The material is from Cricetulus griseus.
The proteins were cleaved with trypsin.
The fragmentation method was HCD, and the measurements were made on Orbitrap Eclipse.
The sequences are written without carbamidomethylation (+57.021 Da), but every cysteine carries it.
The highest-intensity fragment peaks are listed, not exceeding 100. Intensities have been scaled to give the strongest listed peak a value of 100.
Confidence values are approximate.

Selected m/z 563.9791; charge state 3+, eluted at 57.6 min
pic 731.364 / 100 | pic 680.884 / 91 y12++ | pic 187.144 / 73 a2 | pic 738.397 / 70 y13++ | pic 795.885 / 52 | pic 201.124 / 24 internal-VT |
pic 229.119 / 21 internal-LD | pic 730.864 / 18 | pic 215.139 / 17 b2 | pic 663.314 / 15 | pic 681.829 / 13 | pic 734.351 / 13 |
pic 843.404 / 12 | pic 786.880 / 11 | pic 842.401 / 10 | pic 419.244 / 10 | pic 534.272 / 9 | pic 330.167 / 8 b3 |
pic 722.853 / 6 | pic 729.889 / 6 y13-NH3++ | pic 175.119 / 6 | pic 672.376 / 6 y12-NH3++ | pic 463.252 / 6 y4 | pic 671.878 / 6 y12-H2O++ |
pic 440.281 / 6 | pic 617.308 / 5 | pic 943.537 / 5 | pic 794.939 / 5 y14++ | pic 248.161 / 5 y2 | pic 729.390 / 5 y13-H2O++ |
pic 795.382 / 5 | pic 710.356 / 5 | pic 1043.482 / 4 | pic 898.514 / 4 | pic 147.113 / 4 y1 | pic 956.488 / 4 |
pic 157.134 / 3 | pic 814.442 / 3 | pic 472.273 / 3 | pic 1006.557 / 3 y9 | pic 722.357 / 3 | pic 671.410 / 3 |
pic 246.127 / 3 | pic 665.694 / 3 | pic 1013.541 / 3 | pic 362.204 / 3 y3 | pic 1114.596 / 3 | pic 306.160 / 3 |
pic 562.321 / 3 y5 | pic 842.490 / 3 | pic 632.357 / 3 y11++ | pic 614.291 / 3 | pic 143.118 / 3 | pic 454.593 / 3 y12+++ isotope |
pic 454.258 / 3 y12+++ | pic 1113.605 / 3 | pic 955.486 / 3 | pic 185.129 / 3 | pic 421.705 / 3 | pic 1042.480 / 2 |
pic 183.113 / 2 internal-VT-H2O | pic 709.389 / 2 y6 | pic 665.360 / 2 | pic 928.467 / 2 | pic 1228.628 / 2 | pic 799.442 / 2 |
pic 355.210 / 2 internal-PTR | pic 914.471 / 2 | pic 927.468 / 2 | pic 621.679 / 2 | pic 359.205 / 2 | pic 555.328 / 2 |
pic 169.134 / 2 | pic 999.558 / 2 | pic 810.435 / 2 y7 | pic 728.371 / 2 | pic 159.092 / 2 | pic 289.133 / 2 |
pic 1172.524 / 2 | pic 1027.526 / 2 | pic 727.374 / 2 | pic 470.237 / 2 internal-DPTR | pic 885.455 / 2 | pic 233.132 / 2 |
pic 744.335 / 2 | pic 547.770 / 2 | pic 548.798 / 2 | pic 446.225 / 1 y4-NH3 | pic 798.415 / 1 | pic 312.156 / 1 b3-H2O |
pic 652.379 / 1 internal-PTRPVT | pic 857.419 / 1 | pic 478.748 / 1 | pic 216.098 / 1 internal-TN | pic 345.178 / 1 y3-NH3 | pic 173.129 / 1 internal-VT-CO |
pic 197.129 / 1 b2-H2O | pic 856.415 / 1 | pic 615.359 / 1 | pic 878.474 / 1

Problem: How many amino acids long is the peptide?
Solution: 15 amino acid residues.

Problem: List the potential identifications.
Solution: TLDPTRPVTFVTNTK
Estimated confidence: near certain